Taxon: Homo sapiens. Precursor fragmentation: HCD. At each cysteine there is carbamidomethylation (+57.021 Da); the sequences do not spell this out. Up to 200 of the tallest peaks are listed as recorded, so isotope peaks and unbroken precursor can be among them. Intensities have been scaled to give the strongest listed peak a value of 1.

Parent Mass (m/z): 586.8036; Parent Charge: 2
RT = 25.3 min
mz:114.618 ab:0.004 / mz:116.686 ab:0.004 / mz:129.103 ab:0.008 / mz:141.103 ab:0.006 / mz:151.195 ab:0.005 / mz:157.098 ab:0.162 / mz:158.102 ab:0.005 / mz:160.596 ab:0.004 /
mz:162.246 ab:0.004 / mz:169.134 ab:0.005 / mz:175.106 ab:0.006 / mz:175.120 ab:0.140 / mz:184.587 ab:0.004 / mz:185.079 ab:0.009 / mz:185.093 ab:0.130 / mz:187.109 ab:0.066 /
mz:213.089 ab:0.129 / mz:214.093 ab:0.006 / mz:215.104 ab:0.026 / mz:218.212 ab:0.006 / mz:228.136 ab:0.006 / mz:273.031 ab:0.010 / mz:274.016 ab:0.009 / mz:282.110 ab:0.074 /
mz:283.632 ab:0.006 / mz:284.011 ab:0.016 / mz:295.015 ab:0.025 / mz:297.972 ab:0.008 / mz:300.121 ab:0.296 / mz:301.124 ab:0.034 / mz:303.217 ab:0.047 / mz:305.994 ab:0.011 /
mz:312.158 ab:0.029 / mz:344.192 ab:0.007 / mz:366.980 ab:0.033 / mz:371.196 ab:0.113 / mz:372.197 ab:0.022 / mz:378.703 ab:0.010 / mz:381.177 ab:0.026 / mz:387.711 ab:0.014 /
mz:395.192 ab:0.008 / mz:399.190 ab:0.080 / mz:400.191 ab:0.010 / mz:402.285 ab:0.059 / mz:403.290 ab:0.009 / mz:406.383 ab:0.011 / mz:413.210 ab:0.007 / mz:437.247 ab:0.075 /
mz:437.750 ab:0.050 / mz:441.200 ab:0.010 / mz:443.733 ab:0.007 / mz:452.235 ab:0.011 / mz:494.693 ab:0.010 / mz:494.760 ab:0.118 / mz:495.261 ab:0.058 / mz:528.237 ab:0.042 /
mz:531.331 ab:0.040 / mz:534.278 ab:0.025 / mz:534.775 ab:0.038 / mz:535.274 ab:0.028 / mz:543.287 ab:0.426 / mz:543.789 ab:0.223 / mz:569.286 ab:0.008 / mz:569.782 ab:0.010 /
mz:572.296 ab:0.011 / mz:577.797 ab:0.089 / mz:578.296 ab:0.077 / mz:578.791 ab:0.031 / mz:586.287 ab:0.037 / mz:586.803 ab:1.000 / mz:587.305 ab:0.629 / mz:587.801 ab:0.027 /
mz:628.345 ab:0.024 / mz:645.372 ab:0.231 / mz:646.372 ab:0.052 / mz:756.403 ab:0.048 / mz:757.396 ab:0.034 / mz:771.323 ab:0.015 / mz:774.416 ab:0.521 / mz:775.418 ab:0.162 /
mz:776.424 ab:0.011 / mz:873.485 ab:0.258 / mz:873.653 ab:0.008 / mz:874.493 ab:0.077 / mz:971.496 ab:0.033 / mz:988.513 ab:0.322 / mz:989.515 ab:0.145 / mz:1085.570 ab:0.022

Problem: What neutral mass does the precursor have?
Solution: Neutral mass: 1171.593 Da; formula: (m/z − 1.00728) × 2.

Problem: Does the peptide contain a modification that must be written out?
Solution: None.

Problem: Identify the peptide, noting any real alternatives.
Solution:
1. SPDVENEVKR [99%]

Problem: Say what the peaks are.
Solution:
- p 2+, 586.803
- p 2+ isotope, 587.305
- y6, 774.416
- y9 2+, 543.287
- y8, 988.513
- b3, 300.121
- y7, 873.485
- y5, 645.372
- y9 2+ isotope, 543.789
- a2, 157.098
- y6 isotope, 775.418
- y8 isotope, 989.515
- y1, 175.120
- b2, 185.093
- internal PD, 213.089
- y8 2+, 494.760
- a4, 371.196
- p-H2O 2+, 577.797
- b4, 399.190
- y7 isotope, 874.493
- p-H2O 2+ isotope, 578.296
- y7 2+, 437.247
- b3-H2O, 282.110
- internal DV-CO, 187.109
- y3, 402.285
- y8 2+ isotope, 495.261
- y5 isotope, 646.372
- y7 2+ isotope, 437.750
- y6-H2O, 756.403
- y2, 303.217
- b5, 528.237
- y4, 531.331
- y9-NH3 2+, 534.775
- b3 isotope, 301.124
- y6-NH3, 757.396
- internal PDV, 312.158
- y9-NH3 2+ isotope, 535.274
- b4-H2O, 381.177
- internal DV, 215.104
- y9-H2O 2+, 534.278
- y5-NH3, 628.345
- a4 isotope, 372.197
- y9, 1085.570
- b7, 771.323
- y6 2+, 387.711
- y6 2nd isotope, 776.424
- b4 isotope, 400.191
- internal PDVE, 441.200
- y6-H2O 2+, 378.703
- y3 isotope, 403.290
- internal PD isotope, 214.093
- a2 isotope, 158.102

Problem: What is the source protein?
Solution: Transcription initiation factor TFIID subunit 7-like (TAF7L, Q5H9L4), residues 258 to 267.

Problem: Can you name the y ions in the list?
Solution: y1, y2, y3, y4, y5, y6, y7, y8 and y9.

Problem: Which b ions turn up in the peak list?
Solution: b2, b3, b4, b5 and b7.

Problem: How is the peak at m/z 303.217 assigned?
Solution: The ion y2 gives the peak at m/z 303.217; it corresponds to the last 2 residues (KR), charge 1+.